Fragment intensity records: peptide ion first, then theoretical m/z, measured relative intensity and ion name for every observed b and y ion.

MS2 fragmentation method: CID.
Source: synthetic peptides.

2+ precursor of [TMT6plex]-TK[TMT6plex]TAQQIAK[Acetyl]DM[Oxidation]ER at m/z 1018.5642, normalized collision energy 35
304.162/2 <y(2)>
331.218/4 <b(1)>
451.197/33 <y(3)>
524.758/2 <y(8)^2+>
558.843/7 <b(6)^2+>
566.224/12 <y(4)>
615.385/7 <b(7)^2+>
650.903/3 <b(8)^2+>
674.830/3 <y(11)^2+>
688.476/15 <b(2)>
736.329/14 <y(5)>
789.523/13 <b(3)>
793.469/30 <b(10)^2+>
807.367/19 <y(6)>
853.459/12 <y(12)^2+>
860.561/13 <b(4)>
866.987/4 <b(11)^2+>
920.451/7 <y(7)>
931.508/17 <b(12)^2+>
988.619/86 <b(5)>
1048.509/4 <y(8)>
1116.678/25 <b(6)>
1176.568/4 <y(9)>
1229.762/27 <b(7)>
1247.605/8 <y(10)>
1300.799/18 <b(8)>
1348.653/9 <y(11)>
1470.904/20 <b(9)>
1585.931/100 <b(10)>
1705.910/3 <y(12)>
1862.009/13 <b(12)>

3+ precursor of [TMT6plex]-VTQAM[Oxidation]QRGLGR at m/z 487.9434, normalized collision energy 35
175.119/15 <y(1)>
232.140/6 <y(2)>
279.677/4 <y(5)^2+>
329.239/11 <b(1)>
343.706/15 <y(6)^2+>
345.224/4 <y(3)>
402.246/33 <y(4)>
417.224/11 <y(7)^2+>
430.286/7 <b(2)>
452.742/22 <y(8)^2+>
516.772/11 <y(9)^2+>
530.792/15 <b(7)^2+>
558.347/22 <y(5)>
559.303/14 <b(8)^2+>
567.296/20 <y(10)^2+>
615.845/26 <b(9)^2+>
629.382/28 <b(4)>
644.356/100 <b(10)^2+>
776.417/5 <b(5)>
833.441/10 <y(7)>
904.476/1 <y(8)>

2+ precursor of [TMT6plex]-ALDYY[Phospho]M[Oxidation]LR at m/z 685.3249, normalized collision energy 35
288.203/2 <y(2)>
301.207/14 <b(1)>
414.291/15 <b(2)>
529.318/100 <b(3)>
678.268/3 <y(4)>
692.382/7 <b(4)>
841.331/56 <y(5)>
935.411/11 <b(5)>
956.358/13 <y(6)>
1069.442/9 <y(7)>
1082.447/6 <b(6)>
1195.531/9 <b(7)>